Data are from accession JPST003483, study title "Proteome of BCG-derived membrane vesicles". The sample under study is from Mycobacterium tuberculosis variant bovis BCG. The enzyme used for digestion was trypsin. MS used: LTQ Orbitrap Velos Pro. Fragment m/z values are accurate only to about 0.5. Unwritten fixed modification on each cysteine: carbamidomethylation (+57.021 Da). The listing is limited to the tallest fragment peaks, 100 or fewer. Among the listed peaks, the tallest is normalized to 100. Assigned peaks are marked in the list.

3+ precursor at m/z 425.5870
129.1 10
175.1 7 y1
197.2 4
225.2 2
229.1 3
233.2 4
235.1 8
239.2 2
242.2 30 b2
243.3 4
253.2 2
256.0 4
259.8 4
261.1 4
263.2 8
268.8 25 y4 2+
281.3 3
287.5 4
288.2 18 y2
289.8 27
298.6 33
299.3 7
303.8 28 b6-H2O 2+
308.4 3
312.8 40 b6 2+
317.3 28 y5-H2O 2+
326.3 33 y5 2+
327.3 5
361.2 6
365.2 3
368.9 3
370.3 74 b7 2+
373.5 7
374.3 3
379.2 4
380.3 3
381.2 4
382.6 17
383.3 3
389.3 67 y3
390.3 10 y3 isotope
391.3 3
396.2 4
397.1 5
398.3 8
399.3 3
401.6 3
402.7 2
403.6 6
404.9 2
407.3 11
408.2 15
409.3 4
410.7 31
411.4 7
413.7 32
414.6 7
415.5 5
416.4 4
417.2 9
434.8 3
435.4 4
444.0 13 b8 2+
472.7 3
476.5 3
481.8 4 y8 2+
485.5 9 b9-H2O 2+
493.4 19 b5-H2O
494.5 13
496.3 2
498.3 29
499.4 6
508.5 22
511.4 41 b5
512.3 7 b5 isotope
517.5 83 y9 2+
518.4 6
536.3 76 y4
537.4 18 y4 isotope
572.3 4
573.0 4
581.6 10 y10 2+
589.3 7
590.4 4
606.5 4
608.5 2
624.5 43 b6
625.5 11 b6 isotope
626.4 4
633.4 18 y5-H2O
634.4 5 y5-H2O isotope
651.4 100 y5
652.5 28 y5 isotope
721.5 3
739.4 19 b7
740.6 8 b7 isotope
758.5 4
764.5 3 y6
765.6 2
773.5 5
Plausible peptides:
#1 LKAPTIDFTLR (confidence 0.99)
Elemental formula: C59H99N15O16 | Monoisotopic mass: 1273.7394 Da | Mass error: -0.2 ppm | Share of listed intensity explained: 64% | Bonds covered: 9 of 10 | From protein: ABC transporter substrate-binding protein (dppA, A0A045KE34) | Protein positions: 169-179 | Taxon: Mycobacterium tuberculosis | Observed mass: 1273.739 Da